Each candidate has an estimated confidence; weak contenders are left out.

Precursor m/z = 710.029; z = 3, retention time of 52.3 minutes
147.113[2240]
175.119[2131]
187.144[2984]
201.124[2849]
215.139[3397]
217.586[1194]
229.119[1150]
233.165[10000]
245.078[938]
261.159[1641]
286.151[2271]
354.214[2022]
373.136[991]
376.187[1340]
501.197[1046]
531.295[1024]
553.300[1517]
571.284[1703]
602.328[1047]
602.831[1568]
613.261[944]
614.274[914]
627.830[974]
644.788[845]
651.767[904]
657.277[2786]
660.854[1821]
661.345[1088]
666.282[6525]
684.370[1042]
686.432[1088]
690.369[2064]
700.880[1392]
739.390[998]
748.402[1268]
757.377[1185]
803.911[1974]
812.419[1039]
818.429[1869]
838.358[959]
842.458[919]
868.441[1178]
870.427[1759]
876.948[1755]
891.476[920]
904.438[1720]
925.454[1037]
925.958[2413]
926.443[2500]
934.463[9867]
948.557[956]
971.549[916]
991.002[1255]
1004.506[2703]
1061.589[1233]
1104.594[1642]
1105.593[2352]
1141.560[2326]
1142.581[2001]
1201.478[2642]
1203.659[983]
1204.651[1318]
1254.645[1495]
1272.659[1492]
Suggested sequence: FIDEQQILHWQHYSRK (prob. 0.99)
Modified residues: none; Formula: C98H142N28O26; Calculated mass: 2127.0650 Da; Bond coverage: 13 of 15; Taxon: Mus musculus; Precursor neutral mass: 2127.065 Da; Order taken from the database: Y13-R15
Ions assigned:
* 147.113 = y1
* 553.300 = y4
* 690.369 = y5
* 818.429 = y6
* 1004.506 = y7
* 1141.560 = y8
* 571.284 = y8^2+
* 1254.645 = y9
* 627.830 = y9^2+
* 684.370 = y10^2+
* 748.402 = y11^2+
* 812.419 = y12^2+
* 876.948 = y13^2+
* 934.463 = y14^2+
* 991.002 = y15^2+
* 261.159 = b2
* 376.187 = b3
* 739.390 = y11-H2O^2+
* 803.911 = y12-NH3^2+
* 868.441 = y13-NH3^2+
* 925.454 = y14-H2O^2+
* 925.958 = y14-NH3^2+
* 904.438 = b14-H2O^2+
* 233.165 = a2
* 201.124 = int ID-CO
* 229.119 = int ID
* 245.078 = int DE
* 373.136 = int DEQ
* 501.197 = int DEQQ

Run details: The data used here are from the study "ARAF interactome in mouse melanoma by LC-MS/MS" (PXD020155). Sample from Mus musculus. Sample details: strain: NRAS-mutated mouse melanoma cells; material: cultured melanoma cells; medium: HAM F-12 with 10% fetal bovine serum; extract: anti-ARAF immunoprecipitation, on-bead tryptic digest. The sample was digested using trypsin. Instrument: Q Exactive HF-X, HCD.